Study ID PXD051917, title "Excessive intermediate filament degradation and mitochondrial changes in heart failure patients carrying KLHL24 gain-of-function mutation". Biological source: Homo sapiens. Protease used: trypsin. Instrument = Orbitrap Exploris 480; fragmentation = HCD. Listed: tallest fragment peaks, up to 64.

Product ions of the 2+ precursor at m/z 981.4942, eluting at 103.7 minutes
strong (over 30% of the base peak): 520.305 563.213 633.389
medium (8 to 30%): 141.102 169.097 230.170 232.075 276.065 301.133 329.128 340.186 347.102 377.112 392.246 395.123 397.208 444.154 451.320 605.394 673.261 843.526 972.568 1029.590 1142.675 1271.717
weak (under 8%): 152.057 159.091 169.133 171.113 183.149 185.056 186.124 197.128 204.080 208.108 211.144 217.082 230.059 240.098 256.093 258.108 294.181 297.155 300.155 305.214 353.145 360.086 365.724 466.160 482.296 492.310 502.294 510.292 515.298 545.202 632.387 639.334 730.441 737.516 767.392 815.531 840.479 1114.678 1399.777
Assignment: (+304.21)-SQLPLEGLEQPAC(+57.02)DT [0.99]
Modified residues: a TMTpro tag on the N-terminus and carbamidomethylation on C13
Formula: C77[13C]7H137N19[15N]2O30S
Error: +0.1 ppm
Bonds covered: 12 of 14
Source protein: Serine/threonine-protein kinase MRCK beta (CDC42BPB, Q9Y5S2)
Location: 1697-1711
Organism: Homo sapiens
Precursor neutral mass: 1960.974 Da
Order not shown by the fragments: C13-T15
Fragment assignments:
395.123  y3
466.160  y4
563.213  y5
392.246  b1
520.305  b2
633.389  b3
730.441  b4
843.526  b5
972.568  b6
1029.590  b7
1142.675  b8
1271.717  b9
1399.777  b10
217.082  y2-H2O
377.112  y3-H2O
545.202  y5-H2O
673.261  y6-H2O
502.294  b2-H2O
492.310  a2
605.394  a3
815.531  a5
1114.678  a8
141.102  internal PA-CO
169.097  internal PA
171.113  internal GL
183.149  internal LP-CO
204.080  internal AC(+57.02)-CO
211.144  internal LP
232.075  internal AC(+57.02)
240.098  internal EQ-H2O
258.108  internal EQ
276.065  internal C(+57.02)D
297.155  internal QPA
300.155  internal LEG
329.128  internal PAC(+57.02)
340.186  internal PLE
347.102  internal AC(+57.02)D
397.208  internal PLEG
444.154  internal PAC(+57.02)D
510.292  internal PLEGL
639.334  internal PLEGLE
305.214  cleaved tag